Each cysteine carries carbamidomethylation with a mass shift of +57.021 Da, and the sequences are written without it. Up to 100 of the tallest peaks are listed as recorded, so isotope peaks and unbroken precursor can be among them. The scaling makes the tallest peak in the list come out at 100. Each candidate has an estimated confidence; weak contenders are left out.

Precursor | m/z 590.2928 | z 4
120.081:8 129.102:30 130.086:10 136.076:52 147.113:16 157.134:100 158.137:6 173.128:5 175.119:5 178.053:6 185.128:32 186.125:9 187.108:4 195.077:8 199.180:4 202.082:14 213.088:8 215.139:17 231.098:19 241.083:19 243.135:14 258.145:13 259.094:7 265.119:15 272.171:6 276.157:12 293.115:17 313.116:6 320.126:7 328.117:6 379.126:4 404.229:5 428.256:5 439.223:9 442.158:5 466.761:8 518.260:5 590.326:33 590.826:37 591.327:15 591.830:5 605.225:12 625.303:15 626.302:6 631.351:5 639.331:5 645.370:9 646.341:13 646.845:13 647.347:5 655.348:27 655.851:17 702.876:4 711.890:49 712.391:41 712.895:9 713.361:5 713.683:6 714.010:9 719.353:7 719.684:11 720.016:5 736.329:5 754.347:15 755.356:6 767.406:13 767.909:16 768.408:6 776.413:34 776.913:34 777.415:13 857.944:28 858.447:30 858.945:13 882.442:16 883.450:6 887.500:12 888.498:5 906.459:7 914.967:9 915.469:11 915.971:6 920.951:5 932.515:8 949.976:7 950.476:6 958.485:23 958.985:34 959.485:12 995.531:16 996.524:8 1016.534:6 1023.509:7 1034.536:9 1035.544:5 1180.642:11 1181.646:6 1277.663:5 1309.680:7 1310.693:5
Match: ALEESNYELEGKIKEWYEK
Probability correct: 0.99
Chemical formula: C107H160N24O36
Calculated mass: 2357.1427 Da
Precursor mass error: -0.3 ppm
Matched intensity: 76%
Observed mass: 2357.142 Da
Fragment assignments: 157.134 is a_2, 136.076 is immonium Y, 711.890 is y_11 2+, 712.391 is y_11 2+ isotope, 958.985 is y_15 2+ isotope, 776.913 is y_12 2+ isotope, 776.413 is y_12 2+, 185.128 is b_2, 858.447 is y_13 2+ isotope, 129.102 is y_1-H2O, 857.944 is y_13 2+, 655.348 is y_10 2+, 958.485 is y_15 2+, 231.098 is int(EE-CO), 241.083 is int(EE-H2O), 293.115 is int(YE), 215.139 is int(LE-CO), 655.851 is y_10 2+ isotope, 147.113 is y_1, 995.531 is y_7, 882.442 is y_6, 767.909 is y_12-NH3 2+, 754.347 is y_5, 625.303 is y_4, 265.119 is int(YE-CO), 243.135 is int(LE), 202.082 is int(SN), 858.945 is y_13 2+ 2nd isotope, 258.145 is y_2-H2O, 646.845 is y_10-H2O 2+ isotope, 767.406 is y_12-H2O 2+, 777.415 is y_12 2+ 2nd isotope, 646.341 is y_10-H2O 2+, 959.485 is y_15 2+ 2nd isotope, 276.157 is y_2, 915.469 is y_14 2+ isotope, 1180.642 is y_9, 130.086 is y_1-NH3, 914.967 is y_14 2+, 186.125 is int(GK), 439.223 is y_3, 712.895 is y_11 2+ 2nd isotope, 259.094 is int(EE), 906.459 is y_14-NH3 2+, 1309.680 is y_10, 949.976 is y_15-NH3 2+, 1181.646 is y_9 isotope, 626.302 is y_4 isotope, 158.137 is a_2 isotope, 768.408 is y_12-NH3 2+ isotope, 883.450 is y_6 isotope, 950.476 is y_15-NH3 2+ isotope, 915.971 is y_14 2+ 2nd isotope, 755.356 is y_5 isotope, 736.329 is y_5-H2O, 639.331 is y_15 3+, 428.256 is int(LEGK), 647.347 is y_10-H2O 2+ 2nd isotope, 1310.693 is y_10 isotope, 702.876 is y_11-H2O 2+

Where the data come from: Sample source (organism): Mus musculus. The proteins underwent trypsin digestion. Mass spectrometer Orbitrap Eclipse, fragmentation HCD.